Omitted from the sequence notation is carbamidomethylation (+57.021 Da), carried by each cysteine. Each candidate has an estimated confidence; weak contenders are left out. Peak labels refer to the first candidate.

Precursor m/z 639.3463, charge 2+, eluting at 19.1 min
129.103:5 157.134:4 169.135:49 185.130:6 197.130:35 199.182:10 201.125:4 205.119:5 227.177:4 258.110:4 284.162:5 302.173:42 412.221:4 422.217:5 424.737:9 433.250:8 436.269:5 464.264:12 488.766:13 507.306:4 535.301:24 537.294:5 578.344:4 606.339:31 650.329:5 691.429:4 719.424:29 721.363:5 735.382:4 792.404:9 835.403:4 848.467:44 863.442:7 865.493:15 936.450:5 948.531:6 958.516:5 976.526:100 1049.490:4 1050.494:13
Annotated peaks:
a2+	157.134
int. PV-CO	169.135
b2+	185.130
int. PV	197.130
y2+	205.119
int. EQ	258.110
y3-H2O+	284.162
y3+	302.173
y4-H2O+	412.221
b9++	424.737
a5+	436.269
b5+	464.264
b10++	488.766
a6+	507.306
b6+	535.301
b11++	537.294
a7+	578.344
b7+	606.339
a8+	691.429
b8+	719.424
b9+	848.467
a10+	948.531
b10-H2O+	958.516
b10+	976.526
Best match: LAAAHAALEQPVS - 0.99
Modified residues: none
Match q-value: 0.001
Source protein: Pyruvate, phosphate dikinase (ppsA, Q1Q177)
Residues: 906-918
Organism: Kuenenia stuttgartiensis
Neutral mass: 1276.678 Da
Cleavage: one end was not made by the enzyme
Order not fixed by the main ion series: L1-A2, A3-H5, V12-S13

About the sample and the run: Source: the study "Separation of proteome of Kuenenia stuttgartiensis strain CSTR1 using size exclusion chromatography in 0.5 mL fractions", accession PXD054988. The sample material stems from Candidatus Kuenenia stuttgartensis. Recorded for this sample: run type: fraction series; strain: CSTR1; material: cell extract; extract: size exclusion fraction F3 (0.5 mL); fraction: F3. Cleavage enzyme: trypsin. Acquired on Orbitrap Fusion with HCD.